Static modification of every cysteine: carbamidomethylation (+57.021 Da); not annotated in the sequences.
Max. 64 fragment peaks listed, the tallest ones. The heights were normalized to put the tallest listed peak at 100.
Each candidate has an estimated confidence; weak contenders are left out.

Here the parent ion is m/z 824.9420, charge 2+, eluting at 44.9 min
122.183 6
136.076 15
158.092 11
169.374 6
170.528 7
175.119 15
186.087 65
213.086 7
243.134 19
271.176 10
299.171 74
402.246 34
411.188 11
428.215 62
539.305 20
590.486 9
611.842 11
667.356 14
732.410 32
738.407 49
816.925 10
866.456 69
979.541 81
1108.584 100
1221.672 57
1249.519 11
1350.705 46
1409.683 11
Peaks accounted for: 1108.58: y9+ | 979.54: y8+ | 299.17: b3+ | 866.46: y7+ | 186.09: b2+ | 428.22: b4+ | 1221.67: y10+ | 738.41: y6+ | 1350.71: y11+ | 402.25: y3+ | 732.41: y12++ | 539.31: y4+ | 243.13: LE internal | 175.12: y1+ | 667.36: y5+ | 158.09: a2+ | 411.19: b4-NH3+ | 271.18: a3+
Proposed peptide: NALEIELQAQHNLR
Est. probability: 99%
Modifications: none | Elemental formula: C70H117N23O23 | Share of listed intensity explained: 89% | Cleavages seen: 11 of 13 | Observed mass: 1647.869 Da | Order taken from the database: N1-A2, N12-L13

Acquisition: This sample is of Homo sapiens origin. Peptides were fragmented with HCD.